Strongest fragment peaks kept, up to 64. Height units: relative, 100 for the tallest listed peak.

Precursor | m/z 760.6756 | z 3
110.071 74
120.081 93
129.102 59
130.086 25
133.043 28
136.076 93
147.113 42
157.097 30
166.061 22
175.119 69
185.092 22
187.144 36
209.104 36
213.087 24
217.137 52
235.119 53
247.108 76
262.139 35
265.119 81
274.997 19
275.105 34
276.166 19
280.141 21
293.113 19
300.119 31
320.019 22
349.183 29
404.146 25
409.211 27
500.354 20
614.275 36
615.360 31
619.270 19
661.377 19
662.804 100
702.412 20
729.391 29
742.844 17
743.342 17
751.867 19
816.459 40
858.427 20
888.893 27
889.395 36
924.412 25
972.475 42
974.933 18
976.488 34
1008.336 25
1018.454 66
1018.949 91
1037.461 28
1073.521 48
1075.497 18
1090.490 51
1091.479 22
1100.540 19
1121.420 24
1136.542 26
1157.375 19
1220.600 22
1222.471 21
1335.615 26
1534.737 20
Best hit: MLSTAYEQSAQAAQQVSDSSR with a sodium ion in place of a proton (+21.982 Da); the site is not settled
ID confidence: low, 40%
Alternatives: none
Explained peaks:
  136.076 Imm-Y
  1018.949 y19^2 13C
  175.119 y1
  1018.454 y19^2
  217.137 a2
  889.395 y8-NH3
  349.183 y3
  888.893 y16^2
  924.412 y17^2
  974.933 y18^2

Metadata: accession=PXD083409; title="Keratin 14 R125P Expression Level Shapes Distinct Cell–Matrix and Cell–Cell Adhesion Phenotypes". Organism of origin: Homo sapiens. Sample details: material: integrin adhesion complexes from keratinocytes; time: 72 h culture; extract: DTBP-crosslinked integrin adhesion complex isolation, in-gel trypsin digestion. Protease: trypsin. MS instrument: Q Exactive HF.